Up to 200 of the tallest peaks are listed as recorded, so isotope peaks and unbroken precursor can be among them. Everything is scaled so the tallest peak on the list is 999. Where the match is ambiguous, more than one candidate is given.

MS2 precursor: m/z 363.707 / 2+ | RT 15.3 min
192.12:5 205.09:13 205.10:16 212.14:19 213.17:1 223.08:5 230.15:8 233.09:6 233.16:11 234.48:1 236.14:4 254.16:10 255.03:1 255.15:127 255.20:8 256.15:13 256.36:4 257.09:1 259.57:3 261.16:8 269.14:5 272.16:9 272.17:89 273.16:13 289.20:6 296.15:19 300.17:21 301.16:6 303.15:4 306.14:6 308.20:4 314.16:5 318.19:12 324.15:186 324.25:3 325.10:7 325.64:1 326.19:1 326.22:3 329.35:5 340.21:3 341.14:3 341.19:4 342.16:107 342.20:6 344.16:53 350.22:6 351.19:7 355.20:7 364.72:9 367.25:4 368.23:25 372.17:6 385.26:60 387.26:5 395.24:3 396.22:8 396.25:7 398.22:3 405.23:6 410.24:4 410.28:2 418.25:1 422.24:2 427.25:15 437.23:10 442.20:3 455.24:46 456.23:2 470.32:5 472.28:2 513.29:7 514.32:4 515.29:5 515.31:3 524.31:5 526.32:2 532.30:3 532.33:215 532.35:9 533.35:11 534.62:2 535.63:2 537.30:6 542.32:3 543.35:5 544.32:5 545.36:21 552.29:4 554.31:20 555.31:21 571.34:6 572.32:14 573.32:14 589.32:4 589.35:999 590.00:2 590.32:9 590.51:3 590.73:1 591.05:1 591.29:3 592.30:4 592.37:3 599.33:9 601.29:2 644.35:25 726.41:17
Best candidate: SGRPGPR
P(correct): 0.60
Also possible: something unlisted - 0.40
Precursor neutral mass: 725.399 Da
Peak identities:
m/z 255.15: y2-NH3
m/z 272.17: y2
m/z 455.24: b5
m/z 273.16: a3
m/z 437.23: b5-H2O
m/z 254.16: y2-H2O
m/z 301.16: b3
m/z 552.29: b6
m/z 398.22: b4

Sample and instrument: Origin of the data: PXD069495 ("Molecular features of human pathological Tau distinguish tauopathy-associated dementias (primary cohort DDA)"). Species sampled: Homo sapiens. Sample conditions: material: cerebral cortex; clinical group: Alzheimer disease; extract: sarkosyl-insoluble fraction. The digesting enzyme was trypsin. Mass spectrometer: timsTOF Pro.